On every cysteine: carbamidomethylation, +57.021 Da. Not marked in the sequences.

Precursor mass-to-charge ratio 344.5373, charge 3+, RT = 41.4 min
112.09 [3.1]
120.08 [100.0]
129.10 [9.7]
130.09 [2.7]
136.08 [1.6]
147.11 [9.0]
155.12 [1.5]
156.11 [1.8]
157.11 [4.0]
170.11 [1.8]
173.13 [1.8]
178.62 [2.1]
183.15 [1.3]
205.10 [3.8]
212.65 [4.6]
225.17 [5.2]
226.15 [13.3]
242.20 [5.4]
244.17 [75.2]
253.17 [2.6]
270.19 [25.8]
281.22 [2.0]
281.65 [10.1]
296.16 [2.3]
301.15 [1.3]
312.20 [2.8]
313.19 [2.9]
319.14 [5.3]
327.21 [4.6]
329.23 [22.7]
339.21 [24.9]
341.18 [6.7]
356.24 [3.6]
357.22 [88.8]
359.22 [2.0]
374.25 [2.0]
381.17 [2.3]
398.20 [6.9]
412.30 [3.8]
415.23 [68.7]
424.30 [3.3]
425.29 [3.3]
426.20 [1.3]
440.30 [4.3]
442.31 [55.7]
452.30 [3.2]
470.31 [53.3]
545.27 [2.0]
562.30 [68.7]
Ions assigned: 147.11 [y1 +K]; 244.17 [y2 +P]; 415.23 [y4 +GN]; 562.30 [y5 +F]; 281.65 [y5(2+)]; 270.19 [b2 +RL]; 357.22 [b3 +S]; 470.31 [b4 +I]; 129.10 [y1-H2O]; 130.09 [y1-NH3]; 226.15 [y2-H2O]; 341.18 [y3-NH3]; 398.20 [y4-NH3]; 545.27 [y5-NH3]; 253.17 [b2-NH3]; 339.21 [b3-H2O]; 170.11 [b3-H2O(2+)]; 452.30 [b4-H2O]; 242.20 [a2]; 329.23 [a3]; 442.31 [a4]; 205.10 [internal FG]; 319.14 [internal FGN]; 112.09 [immonium R-NH3]; 120.08 [immonium F]
Candidate peptides:
* RLSIFGNPK (99%)
Mods: none
Error: -2.2 ppm
Backbone bonds with an ion: 6 of 8
Protein: Melanoma-associated antigen E1 (MAGEE1, Q9HCI5)
Residues: 617-625
Residues whose order the peaks leave open: R1-L2, G6-N7

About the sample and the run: The sample was obtained from Homo sapiens. The protease used was trypsin. Precursor fragmentation: HCD.